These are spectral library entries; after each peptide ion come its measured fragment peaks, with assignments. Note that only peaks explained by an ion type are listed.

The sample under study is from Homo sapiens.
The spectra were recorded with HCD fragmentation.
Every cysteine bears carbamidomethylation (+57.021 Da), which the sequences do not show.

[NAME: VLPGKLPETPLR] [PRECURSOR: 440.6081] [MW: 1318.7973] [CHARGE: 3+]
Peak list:
{155.082, 3%} int(PG)
{175.120, 6%} y1+
{185.166, 44%} a2+
{186.124, 12%} int(GK)
{193.132, 3%} y3++
{213.161, 13%} b2+
{283.177, 20%} int(PGK)
{299.210, 3%} int(GKL)
{356.704, 4%} y6++
{369.890, 25%} y10+++
{385.257, 14%} y3+
{396.262, 40%} int(LPGK)
{486.305, 16%} y4+
{505.806, 6%} y9++
{554.332, 25%} y10++
{615.348, 4%} y5+
{695.382, 2%} y6-NH3+
{712.401, 100%} y6+
{825.487, 21%} y7+
{1010.603, 5%} y9+
How sure: 0.99